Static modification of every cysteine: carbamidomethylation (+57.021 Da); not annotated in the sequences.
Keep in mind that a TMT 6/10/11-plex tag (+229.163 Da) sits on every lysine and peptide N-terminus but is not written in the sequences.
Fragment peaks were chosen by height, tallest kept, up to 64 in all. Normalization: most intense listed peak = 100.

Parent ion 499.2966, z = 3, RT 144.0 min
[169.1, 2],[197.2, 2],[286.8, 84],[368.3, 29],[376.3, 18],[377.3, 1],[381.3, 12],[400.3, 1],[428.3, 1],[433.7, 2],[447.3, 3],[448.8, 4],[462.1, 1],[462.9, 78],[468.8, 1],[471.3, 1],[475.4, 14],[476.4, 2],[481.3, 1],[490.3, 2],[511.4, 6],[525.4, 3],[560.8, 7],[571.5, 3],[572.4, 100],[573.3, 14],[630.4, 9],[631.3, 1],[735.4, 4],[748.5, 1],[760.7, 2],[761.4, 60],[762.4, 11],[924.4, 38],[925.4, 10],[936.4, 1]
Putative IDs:
* VPGFMYPVK (confidence 0.98)
Molecular formula: C67[13C]8H116N12[15N]2O15S
Calculated monoisotopic mass: 1494.8674 Da
Mass error: +0.4 ppm
Cleavages seen: 5 of 8
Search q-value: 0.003
Protein match: ATP-dependent RNA helicase DHX30 (DHX30, Q7L2E3)
Position in protein: 611-619
Species: Homo sapiens
Measured neutral mass: 1494.868 Da
Order not shown by the fragments: V1-F4
Ion assignments: y1+ +K at 376.3, y2+ +V at 475.4, y3+ +P at 572.4, y3++ at 286.8, y4+ +Y at 735.4, y4++ at 368.3, b4+ at 630.4, b5+ +M at 761.4, b5++ at 381.3, b6+ +Y at 924.4, b6++ at 462.9, b7++ +P at 511.4, b8++ +V at 560.8, y1+ M+1 at 377.3, y2+ M+1 at 476.4, y3+ M+1 at 573.3, b4+ M+1 at 631.3, b5+ M+1 at 762.4, b6+ M+1 at 925.4

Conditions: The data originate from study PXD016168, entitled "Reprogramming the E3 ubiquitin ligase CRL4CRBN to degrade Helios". Organism(s): Homo sapiens. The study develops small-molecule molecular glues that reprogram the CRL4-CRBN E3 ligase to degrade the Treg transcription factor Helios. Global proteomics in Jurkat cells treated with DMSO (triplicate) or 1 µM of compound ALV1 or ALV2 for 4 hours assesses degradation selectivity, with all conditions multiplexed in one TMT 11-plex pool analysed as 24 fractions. Conditions of this sample: run type: fraction series; strain: Jurkat; material: cells; health: T-cell acute lymphoblastic leukemia cell line; time: 4 hours; tmt channels: vehicle (DMSO) x3, ALV1 1 µM, ALV2 1 µM; fraction: 6. Protease used: trypsin. Instrument: Orbitrap Fusion Lumos; fragmentation: CID. MS2 resolution: low (0.5 m/z tolerance).